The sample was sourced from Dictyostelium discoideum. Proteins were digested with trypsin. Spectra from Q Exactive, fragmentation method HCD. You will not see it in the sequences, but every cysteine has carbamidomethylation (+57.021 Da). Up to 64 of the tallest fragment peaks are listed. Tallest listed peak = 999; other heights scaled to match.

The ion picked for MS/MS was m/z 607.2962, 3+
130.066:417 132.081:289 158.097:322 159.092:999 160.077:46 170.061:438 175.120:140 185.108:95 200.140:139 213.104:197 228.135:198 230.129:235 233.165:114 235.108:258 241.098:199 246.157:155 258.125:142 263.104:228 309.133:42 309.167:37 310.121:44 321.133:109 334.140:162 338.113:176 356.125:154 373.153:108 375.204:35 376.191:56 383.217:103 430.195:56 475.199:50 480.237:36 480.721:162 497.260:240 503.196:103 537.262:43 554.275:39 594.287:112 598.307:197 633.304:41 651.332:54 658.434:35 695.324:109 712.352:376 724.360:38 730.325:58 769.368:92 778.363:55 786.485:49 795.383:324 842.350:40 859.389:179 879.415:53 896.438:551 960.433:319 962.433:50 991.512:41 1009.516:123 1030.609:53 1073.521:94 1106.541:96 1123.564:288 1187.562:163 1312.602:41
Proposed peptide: WADFLNLTM[+15.9949]NTNHAR (confidence 0.99)
Mods: oxidation on M9; Formula: C79H118N24O24S; Monoisotopic mass: 1818.8472 Da; Precursor mass error: +10.8 ppm; Explained intensity: 65%; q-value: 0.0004; Taxon: Dictyostelium discoideum
Labelled peaks: 175.120 = y1, 246.157 = y2, 383.217 = y3, 497.260 = y4, 598.307 = y5, 712.352 = y6, 859.389 = y7, 430.195 = y7^2, 960.433 = y8, 480.721 = y8^2, 1073.521 = y9, 537.262 = y9^2, 1187.562 = y10, 594.287 = y10^2, 724.360 = y12^2, 258.125 = b2, 373.153 = b3, 633.304 = b5, 480.237 = y4-17, 695.324 = y6-17, 795.383 = y7-64, 896.438 = y8-64, 1009.516 = y9-64, 1123.564 = y10-64, 730.325 = b6-17, 230.129 = a2, 200.140 = internal LN-28, 228.135 = internal LN, 235.108 = internal DF-28, 263.104 = internal DF, 334.140 = internal ADF, 375.204 = internal FLN, 376.191 = internal DFL, 159.092 = immonium W